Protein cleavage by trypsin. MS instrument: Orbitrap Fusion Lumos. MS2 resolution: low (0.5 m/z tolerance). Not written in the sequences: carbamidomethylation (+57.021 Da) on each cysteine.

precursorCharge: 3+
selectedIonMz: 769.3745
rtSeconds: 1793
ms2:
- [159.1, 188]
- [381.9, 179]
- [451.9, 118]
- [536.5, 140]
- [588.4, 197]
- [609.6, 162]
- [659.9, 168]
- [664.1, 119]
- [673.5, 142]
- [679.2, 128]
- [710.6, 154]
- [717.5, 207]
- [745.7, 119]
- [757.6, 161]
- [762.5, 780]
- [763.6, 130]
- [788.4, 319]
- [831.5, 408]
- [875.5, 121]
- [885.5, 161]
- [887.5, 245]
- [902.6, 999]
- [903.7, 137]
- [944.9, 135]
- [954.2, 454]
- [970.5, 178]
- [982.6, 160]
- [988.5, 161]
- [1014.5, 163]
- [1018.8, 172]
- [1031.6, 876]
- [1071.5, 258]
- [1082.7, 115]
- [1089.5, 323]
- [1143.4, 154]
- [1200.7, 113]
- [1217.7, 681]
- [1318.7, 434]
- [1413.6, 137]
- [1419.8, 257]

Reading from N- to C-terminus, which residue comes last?
Residue: arginine (R).

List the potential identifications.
{"AAEKTGDDVTTWEANEWVKR": "99%"}

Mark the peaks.
902.6 is y7; 1031.6 is y8; 1217.7 is y9; 954.2 is y16^2; 1318.7 is y10; 831.5 is y6; 1089.5 is b11; 788.4 is b8; 1071.5 is b11-H2O; 1419.8 is y11; 887.5 is b9; 717.5 is y5; 588.4 is y4; 159.1 is immonium W; 970.5 is b10-H2O; 659.9 is y10^2; 1014.5 is y8-NH3; 609.6 is y9^2; 885.5 is y7-NH3; 988.5 is b10; 710.6 is y11^2; 673.5 is b7; 536.5 is b11-H2O^2; 679.2 is y17^3; 745.7 is y19^3; 451.9 is y7^2; 1082.7 is y18^2; 1200.7 is y9-NH3

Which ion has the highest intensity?
m/z 902.6 = y7; the last 7 residues (ANEWVKR), charge 1+.

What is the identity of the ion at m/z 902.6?
At m/z 902.6 the ion is y7, which denotes the last 7 residues (ANEWVKR), charge 1+.

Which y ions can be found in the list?
y4, y5, y6, y7, y8, y9, y10, y11, y16, y17, y18 and y19.

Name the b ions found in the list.
b7, b8, b9, b10 and b11.